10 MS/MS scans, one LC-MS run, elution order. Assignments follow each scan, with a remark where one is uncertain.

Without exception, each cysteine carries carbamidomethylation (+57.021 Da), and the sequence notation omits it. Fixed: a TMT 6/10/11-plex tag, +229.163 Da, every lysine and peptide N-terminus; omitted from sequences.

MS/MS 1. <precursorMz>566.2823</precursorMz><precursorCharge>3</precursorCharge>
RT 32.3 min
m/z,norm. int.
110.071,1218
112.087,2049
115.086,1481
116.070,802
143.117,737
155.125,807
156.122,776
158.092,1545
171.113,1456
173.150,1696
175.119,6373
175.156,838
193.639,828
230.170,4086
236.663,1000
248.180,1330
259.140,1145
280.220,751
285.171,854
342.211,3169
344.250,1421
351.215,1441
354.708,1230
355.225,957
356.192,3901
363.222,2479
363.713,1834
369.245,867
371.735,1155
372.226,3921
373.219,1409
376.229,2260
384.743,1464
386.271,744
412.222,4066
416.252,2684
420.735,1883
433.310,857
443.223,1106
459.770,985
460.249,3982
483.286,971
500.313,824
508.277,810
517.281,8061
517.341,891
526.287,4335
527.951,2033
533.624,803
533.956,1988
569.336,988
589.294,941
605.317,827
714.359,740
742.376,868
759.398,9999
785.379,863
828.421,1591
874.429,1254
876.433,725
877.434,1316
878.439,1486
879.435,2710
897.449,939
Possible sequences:
#1 RGGS(ph)GYHSRSPAR, probability 60%
#2 RGGSGYHSRS(ph)PAR, probability 10%
#3 RGGSGY(ph)HSRSPAR, probability 10%
#4 RGGSGYHS(ph)RSPAR, probability 5%
#5 something unlisted, probability 15%
The site of the modification is ambiguous.
Organism: Homo sapiens
Fragment matches (top candidate): 110.07: imm. H, 112.09: imm. R-NH3, 158.09: y(1)-NH3, 175.12: y(1), 193.64: b(1)(2+), 230.17: intact tag, 285.17: b(4)-H3PO4(2+), 386.27: b(1), 483.29: b(3)-NH3, 500.31: b(3), 533.62: p-H3PO4(3+), 569.34: b(4)-H3PO4

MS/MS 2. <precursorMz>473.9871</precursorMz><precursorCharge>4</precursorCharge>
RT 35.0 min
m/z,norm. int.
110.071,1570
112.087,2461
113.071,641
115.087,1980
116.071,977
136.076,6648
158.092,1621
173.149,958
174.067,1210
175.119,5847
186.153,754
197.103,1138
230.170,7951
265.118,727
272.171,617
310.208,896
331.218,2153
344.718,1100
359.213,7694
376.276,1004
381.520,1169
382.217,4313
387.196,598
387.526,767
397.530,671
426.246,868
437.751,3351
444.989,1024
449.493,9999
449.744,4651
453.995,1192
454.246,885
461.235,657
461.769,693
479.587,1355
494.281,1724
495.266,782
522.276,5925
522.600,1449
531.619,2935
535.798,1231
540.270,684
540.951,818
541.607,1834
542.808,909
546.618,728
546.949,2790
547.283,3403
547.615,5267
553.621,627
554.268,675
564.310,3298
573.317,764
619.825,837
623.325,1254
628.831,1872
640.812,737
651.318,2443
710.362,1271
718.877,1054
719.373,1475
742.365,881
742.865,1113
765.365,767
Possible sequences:
#1 EYEGGRGES(ph)SKR, probability 85%
#2 EYEGGRGESS(ph)KR, probability 10%
The site of the modification is ambiguous.
Mass error: -0.1 ppm
Share of listed intensity explained: 54%
Organism: Homo sapiens
Fragment matches (top candidate): 112.09: imm. R-NH3, 136.08: imm. Y, 158.09: y(1)-NH3, 175.12: y(1), 230.17: intact tag, 310.21: y(3)(2+), 331.22: a(1), 344.72: y(4)-H3PO4(2+), 359.21: b(1), 437.75: y(6)-H3PO4(2+), 449.49: p-H3PO4(4+), 449.74: p-H3PO4(4+) 13C, 461.24: b(6)(2+), 494.28: a(2), 522.28: b(2), 554.27: b(8)(2+), 623.33: a(3), 651.32: b(3), 718.88: y(11)-H3PO4(2+), 719.37: y(11)-H3PO4(2+) 13C, 765.37: b(5)

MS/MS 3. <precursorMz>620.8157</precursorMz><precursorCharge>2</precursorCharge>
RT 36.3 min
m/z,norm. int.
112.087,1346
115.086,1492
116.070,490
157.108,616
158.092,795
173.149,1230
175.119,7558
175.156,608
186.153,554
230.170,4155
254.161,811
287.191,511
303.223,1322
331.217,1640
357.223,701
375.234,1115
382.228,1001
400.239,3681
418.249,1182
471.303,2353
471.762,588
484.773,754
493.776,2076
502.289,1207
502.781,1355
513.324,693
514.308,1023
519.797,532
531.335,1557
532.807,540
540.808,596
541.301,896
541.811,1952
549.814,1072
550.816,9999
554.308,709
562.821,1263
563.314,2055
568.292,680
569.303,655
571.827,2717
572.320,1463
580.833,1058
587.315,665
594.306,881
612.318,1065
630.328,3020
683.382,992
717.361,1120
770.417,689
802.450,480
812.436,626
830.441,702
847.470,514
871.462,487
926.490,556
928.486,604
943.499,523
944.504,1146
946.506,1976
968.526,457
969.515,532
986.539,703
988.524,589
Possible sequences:
#1 TSPDS(ph)LRR, probability 60%
#2 TS(ph)PDSLRR, probability 35%
The site of the modification is ambiguous.
Organism: Homo sapiens
Fragment matches (top candidate): 112.09: imm. R-NH3, 157.11: y(1)-H2O, 158.09: y(1)-NH3, 175.12: y(1), 230.17: intact tag, 303.22: a(1), 331.22: b(1), 400.24: b(2)-H2O, 418.25: b(2), 484.77: b(7)-H3PO4(2+), 513.32: y(4)-H3PO4, 571.83: p-H3PO4(2+), 612.32: b(4)-H2O, 630.33: b(4), 812.44: b(6)-H3PO4, 968.53: b(7)-H3PO4

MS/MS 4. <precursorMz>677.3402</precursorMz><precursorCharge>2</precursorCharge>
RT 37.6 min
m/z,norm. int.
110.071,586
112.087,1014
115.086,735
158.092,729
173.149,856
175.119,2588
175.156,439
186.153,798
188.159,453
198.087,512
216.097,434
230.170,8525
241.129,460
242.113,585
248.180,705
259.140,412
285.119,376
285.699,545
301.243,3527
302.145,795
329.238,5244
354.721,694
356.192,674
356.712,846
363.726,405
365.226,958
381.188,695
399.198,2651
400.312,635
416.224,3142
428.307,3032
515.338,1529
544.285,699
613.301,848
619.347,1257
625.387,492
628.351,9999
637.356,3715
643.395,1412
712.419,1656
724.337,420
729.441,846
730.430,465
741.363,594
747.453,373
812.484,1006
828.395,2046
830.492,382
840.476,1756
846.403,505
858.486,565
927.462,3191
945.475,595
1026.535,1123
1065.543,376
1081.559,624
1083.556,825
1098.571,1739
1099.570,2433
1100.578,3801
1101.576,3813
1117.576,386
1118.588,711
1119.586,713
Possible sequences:
#1 VVSQS(ph)QPGSR, probability 99%
Mass error: +0.5 ppm
Share of listed intensity explained: 61%
Organism: Homo sapiens
Fragment matches: 112.09: imm. R-NH3, 158.09: y(1)-NH3, 175.12: y(1), 198.09: internal SQ-H2O, 216.10: internal SQ, 230.17: intact tag, 242.11: internal PGS, 301.24: a(1), 302.15: y(3)-NH3, 329.24: b(1), 399.20: y(4)-NH3, 400.31: a(2), 416.22: y(4), 428.31: b(2), 515.34: b(3), 544.29: y(5), 613.30: y(6)-H3PO4, 625.39: b(4)-H2O, 628.35: p-H3PO4(2+), 643.40: b(4), 712.42: b(5)-H3PO4, 741.36: y(7)-H3PO4, 828.40: y(8)-H3PO4, 840.48: b(6)-H3PO4, 927.46: y(9)-H3PO4

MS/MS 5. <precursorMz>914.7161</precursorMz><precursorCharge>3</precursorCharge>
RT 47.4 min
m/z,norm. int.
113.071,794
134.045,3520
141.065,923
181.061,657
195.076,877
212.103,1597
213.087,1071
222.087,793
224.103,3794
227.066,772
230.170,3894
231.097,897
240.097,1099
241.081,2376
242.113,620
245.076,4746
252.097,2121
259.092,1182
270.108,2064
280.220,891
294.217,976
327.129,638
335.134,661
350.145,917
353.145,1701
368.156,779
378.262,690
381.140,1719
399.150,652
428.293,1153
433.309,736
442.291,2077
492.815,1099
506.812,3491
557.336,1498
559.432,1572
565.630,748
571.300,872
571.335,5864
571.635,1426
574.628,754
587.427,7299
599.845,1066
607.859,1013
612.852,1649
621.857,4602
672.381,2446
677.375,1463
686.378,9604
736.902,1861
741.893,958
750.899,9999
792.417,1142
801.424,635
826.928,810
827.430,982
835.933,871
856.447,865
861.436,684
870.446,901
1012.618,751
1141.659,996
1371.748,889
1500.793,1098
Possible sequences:
#1 KPAQEETEETS(ph)SQES(ph)AEED, probability 35%
#2 KPAQEETEET(ph)SSQES(ph)AEED, probability 30%
#3 KPAQEETEETSS(ph)QES(ph)AEED, probability 10%
#4 KPAQEETEETS(ph)S(ph)QESAEED, probability 10%
The site of the modification is ambiguous.
Organism: Homo sapiens
Fragment matches (top candidate): 134.05: y(1), 213.09: internal ET-H2O, 230.17: intact tag, 231.10: internal ET, 241.08: internal EE-H2O, 245.08: y(2)-H2O, 259.09: internal EE, 294.22: b(1)(2+), 378.26: b(3)(2+), 442.29: b(4)(2+), 506.81: b(5)(2+), 559.43: a(1), 571.34: b(6)(2+), 587.43: b(1), 612.85: b(7)-H2O(2+), 621.86: b(7)(2+), 677.38: b(8)-H2O(2+), 686.38: b(8)(2+), 741.89: b(9)-H2O(2+), 750.90: b(9)(2+), 792.42: b(10)-H2O(2+), 801.42: b(10)(2+), 835.93: b(11)-H3PO4(2+), 1012.62: b(5), 1141.66: b(6), 1371.75: b(8), 1500.79: b(9)

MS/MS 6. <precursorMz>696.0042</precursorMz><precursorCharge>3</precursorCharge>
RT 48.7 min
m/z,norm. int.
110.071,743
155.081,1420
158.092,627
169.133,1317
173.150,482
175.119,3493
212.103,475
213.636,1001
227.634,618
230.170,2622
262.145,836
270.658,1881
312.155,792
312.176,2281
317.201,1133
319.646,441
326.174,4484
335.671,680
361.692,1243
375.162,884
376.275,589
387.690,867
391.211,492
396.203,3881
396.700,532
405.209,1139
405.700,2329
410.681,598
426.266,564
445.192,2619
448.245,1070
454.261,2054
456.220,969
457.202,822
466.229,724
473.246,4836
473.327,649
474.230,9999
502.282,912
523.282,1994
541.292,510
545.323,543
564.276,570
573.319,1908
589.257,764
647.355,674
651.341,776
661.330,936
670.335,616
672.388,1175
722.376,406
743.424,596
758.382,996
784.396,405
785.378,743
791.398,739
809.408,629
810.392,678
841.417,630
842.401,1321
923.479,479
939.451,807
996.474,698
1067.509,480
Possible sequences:
#1 SHS(ph)QASLAGPGPVDPSNR, probability 99%
Mass error: +3.1 ppm
Share of listed intensity explained: 44%
Organism: Homo sapiens
Fragment matches: 110.07: imm. H, 158.09: y(1)-NH3, 175.12: y(1), 212.10: internal GPG, 227.63: b(2)(2+), 230.17: intact tag, 262.15: b(3)-H3PO4(2+), 312.16: internal PVD, 317.20: b(1), 326.17: b(4)-H3PO4(2+), 361.69: b(5)-H3PO4(2+), 375.16: b(4)(2+), 405.21: b(6)-H3PO4(2+), 410.68: b(5)(2+), 426.27: a(2), 445.19: b(6)-H2O(2+), 454.26: b(2), 456.22: y(4)-NH3, 466.23: internal PGPVD, 473.25: y(4), 523.28: b(3)-H3PO4, 651.34: b(4)-H3PO4, 722.38: b(5)-H3PO4, 784.40: y(7), 809.41: b(6)-H3PO4, 841.42: y(8)

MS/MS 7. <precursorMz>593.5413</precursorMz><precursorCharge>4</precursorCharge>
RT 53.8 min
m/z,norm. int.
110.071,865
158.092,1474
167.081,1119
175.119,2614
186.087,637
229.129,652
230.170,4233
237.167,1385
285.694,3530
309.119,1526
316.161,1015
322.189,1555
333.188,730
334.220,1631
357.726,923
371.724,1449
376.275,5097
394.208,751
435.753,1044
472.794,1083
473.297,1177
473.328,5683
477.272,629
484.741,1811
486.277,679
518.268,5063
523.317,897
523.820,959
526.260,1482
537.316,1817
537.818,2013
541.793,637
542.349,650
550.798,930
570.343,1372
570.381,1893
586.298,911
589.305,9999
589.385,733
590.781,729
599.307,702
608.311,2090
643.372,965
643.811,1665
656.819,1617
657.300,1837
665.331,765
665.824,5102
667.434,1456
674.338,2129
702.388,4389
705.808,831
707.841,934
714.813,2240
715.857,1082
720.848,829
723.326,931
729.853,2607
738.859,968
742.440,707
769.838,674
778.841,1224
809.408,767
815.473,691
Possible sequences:
#1 SRTS(ph)VQTEDDQLIAGQSAR, probability 45%
#2 S(ph)RTSVQTEDDQLIAGQSAR, probability 30%
#3 SRT(ph)SVQTEDDQLIAGQSAR, probability 25%
The site of the modification is ambiguous.
Fragment matches (top candidate): 158.09: y(1)-NH3, 175.12: y(1), 186.09: internal GQ, 229.13: y(2)-NH3, 230.17: intact tag, 316.16: y(3)-NH3, 322.19: b(4)-H3PO4(2+), 333.19: y(3), 371.72: b(5)-H3PO4(2+), 435.75: b(6)-H3PO4(2+), 484.74: b(6)(2+), 486.28: b(7)-H3PO4(2+), 518.27: y(5), 526.26: b(7)-H2O(2+), 550.80: b(8)-H3PO4(2+), 589.31: y(6), 590.78: b(8)-H2O(2+), 608.31: b(9)-H3PO4(2+), 643.37: b(4)-H3PO4, 657.30: b(9)(2+), 665.82: b(10)-H3PO4(2+), 702.39: y(7), 705.81: b(10)-H2O(2+), 714.81: b(10)(2+), 729.85: b(11)-H3PO4(2+), 742.44: b(5)-H3PO4, 769.84: b(11)-H2O(2+), 778.84: b(11)(2+), 815.47: y(8)

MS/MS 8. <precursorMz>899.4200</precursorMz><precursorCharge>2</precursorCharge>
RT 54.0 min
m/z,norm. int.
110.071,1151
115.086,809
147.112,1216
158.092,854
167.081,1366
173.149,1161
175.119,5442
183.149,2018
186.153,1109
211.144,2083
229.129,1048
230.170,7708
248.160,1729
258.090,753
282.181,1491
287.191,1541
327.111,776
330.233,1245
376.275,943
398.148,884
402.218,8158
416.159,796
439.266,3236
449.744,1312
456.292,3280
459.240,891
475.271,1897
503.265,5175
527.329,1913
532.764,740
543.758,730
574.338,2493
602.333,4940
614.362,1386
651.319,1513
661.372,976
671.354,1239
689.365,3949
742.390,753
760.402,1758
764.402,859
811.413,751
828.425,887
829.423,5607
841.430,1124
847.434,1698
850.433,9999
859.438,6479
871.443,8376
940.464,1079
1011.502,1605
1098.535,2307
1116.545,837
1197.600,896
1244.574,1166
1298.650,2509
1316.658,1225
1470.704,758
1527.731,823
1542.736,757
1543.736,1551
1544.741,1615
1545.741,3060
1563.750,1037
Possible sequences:
#1 GDTVSAS(ph)PCSAPLAR, probability 99%
Mass error: -4.3 ppm
Share of listed intensity explained: 71%
Organism: Homo sapiens
Fragment matches: 158.09: y(1)-NH3, 175.12: y(1), 183.15: internal PL-CO, 211.14: internal PL, 229.13: y(2)-NH3, 230.17: intact tag, 258.09: internal PC, 282.18: internal APL, 287.19: b(1), 402.22: b(2), 416.16: internal PCSA, 439.27: y(4)-NH3, 456.29: y(4), 475.27: a(3), 503.27: b(3), 527.33: y(5), 574.34: a(4), 602.33: b(4), 614.36: y(6), 661.37: a(5), 671.35: b(5)-H2O, 689.37: b(5), 742.39: b(6)-H2O, 760.40: b(6), 829.42: b(7)-H3PO4, 850.43: p-H3PO4(2+), 871.44: y(8), 940.46: y(9)-H3PO4, 1011.50: y(10)-H3PO4, 1098.54: y(11)-H3PO4, 1197.60: y(12)-H3PO4, 1244.57: b(11)-H3PO4, 1298.65: y(13)-H3PO4

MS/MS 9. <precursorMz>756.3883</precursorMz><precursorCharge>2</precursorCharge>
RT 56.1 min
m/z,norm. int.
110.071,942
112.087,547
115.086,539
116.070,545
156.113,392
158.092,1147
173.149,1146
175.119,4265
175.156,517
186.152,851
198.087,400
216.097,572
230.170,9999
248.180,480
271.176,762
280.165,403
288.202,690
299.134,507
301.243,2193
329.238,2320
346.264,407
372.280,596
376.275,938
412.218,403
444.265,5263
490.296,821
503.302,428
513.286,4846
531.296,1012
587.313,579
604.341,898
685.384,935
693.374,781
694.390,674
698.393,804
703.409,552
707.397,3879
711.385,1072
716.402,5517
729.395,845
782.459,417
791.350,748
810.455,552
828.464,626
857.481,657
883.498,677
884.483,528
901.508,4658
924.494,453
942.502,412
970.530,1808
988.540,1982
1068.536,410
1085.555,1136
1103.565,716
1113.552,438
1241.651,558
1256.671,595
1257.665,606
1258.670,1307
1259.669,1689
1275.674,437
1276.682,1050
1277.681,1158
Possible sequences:
#1 VDS(ph)PTVNTTLR, probability 99%
Mass error: +1.7 ppm
Share of listed intensity explained: 62%
Organism: Homo sapiens
Fragment matches: 112.09: imm. R-NH3, 158.09: y(1)-NH3, 175.12: y(1), 198.09: internal NT-H2O, 216.10: internal NT, 230.17: intact tag, 271.18: y(2)-NH3, 288.20: y(2), 301.24: a(1), 329.24: b(1), 412.22: internal PTVN, 444.27: b(2), 490.30: y(4), 513.29: b(3)-H3PO4, 587.31: y(5)-NH3, 604.34: y(5), 703.41: y(6), 707.40: p-H3PO4(2+), 711.39: b(5)-H3PO4, 791.35: b(5)-H2O, 810.46: b(6)-H3PO4, 883.50: y(8)-H2O, 884.48: y(8)-NH3, 901.51: y(8), 924.49: b(7)-H3PO4, 970.53: y(9)-H3PO4, 1085.56: y(10)-H3PO4

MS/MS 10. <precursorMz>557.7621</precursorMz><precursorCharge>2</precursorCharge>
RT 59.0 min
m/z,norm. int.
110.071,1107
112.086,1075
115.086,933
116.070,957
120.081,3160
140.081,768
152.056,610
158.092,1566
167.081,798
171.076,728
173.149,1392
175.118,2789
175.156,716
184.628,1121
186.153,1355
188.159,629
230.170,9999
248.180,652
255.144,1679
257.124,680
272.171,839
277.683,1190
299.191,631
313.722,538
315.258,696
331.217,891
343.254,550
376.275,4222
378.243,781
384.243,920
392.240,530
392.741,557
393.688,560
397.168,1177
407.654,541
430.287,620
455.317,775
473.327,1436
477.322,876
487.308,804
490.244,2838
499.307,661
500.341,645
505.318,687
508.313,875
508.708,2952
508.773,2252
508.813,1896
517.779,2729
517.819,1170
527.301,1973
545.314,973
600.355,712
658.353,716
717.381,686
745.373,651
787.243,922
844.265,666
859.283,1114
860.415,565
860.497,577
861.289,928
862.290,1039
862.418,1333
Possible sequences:
#1 LS(ph)DMSPR, probability 65%
#2 LSDMS(ph)PR, probability 30%
The site of the modification is ambiguous.
Fragment matches (top candidate): 112.09: imm. R-NH3, 158.09: y(1)-NH3, 175.12: y(1), 230.17: intact tag, 255.14: y(2)-NH3, 272.17: y(2), 315.26: a(1), 343.25: b(1), 490.24: y(4), 508.77: p-H3PO4(2+), 527.30: b(3)-H3PO4, 658.35: b(4)-H3PO4, 745.37: b(5)-H3PO4

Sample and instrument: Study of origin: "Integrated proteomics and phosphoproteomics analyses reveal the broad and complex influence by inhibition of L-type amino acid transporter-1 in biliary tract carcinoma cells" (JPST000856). Sample origin: Homo sapiens. Sample details: strain: HuCCT1; material: biliary tract cancer cells; extract: IMAC phosphopeptide enrichment. The peptides come from proteins digested with trypsin. Instrument of acquisition: Q Exactive.